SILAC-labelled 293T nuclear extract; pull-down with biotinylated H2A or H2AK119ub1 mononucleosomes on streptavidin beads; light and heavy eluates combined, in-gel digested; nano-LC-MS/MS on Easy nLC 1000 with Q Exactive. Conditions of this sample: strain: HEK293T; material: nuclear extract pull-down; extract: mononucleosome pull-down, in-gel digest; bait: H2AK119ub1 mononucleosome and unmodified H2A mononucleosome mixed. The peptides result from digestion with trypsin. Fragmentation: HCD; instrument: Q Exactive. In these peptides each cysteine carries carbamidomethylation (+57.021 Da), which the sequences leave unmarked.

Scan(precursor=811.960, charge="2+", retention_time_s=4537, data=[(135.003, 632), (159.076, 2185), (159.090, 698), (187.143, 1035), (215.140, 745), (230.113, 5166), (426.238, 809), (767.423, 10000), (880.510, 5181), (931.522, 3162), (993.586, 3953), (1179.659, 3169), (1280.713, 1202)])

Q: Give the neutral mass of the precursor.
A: M = (m/z − 1.00728) × 2 = 1621.905 Da.

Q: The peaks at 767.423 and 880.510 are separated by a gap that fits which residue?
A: Gap: 113.087 | Match: leucine or isoleucine (L/I) | Residue mass: 113.084

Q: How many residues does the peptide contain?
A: Length: 15 residues.

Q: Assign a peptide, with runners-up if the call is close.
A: SAALTWLIPTLSSPR(+10.01) (0.99)

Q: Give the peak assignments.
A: 159.076 -> b2; 159.090 -> imm W; 187.143 -> int. LT-CO; 215.140 -> int. LT; 230.113 -> b3; 426.238 -> b5-H2O; 767.423 -> y7; 880.510 -> y8; 993.586 -> y9; 1179.659 -> y10; 1280.713 -> y11